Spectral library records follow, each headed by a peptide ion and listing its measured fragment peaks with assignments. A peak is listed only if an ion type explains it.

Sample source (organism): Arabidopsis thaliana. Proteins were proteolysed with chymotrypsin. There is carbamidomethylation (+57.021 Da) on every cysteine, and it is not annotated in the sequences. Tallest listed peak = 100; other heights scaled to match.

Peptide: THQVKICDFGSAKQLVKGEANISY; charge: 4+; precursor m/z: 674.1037
• (239.113, 8) = b2
• (269.111, 21) = y2
• (367.176, 11) = b3
• (466.238, 10) = b4
• (666.365, 5) = y12-H2O 2+
• (689.410, 4) = b6-H2O
• (707.416, 6) = b6
• (733.384, 12) = b20 3+
• (736.870, 7) = b13 2+
• (964.456, 5) = b8-H2O
• (965.439, 6) = b8-NH3
• (982.483, 11) = b8
• (1129.546, 17) = b9
• (1326.620, 10) = b12-H2O
• (1344.642, 8) = b12
• (1472.741, 12) = b13
• (1600.802, 19) = b14
• (1812.937, 23) = b16
• (2109.105, 8) = b19-H2O
• (2110.062, 6) = b19-NH3
• (2294.155, 38) = b21-H2O
• (2312.186, 100) = b21
• (2397.266, 32) = a22
• (2407.242, 10) = b22-H2O
• (2425.272, 20) = b22
• (2494.291, 12) = b23-H2O
• (2512.301, 15) = b23
ID confidence: 99%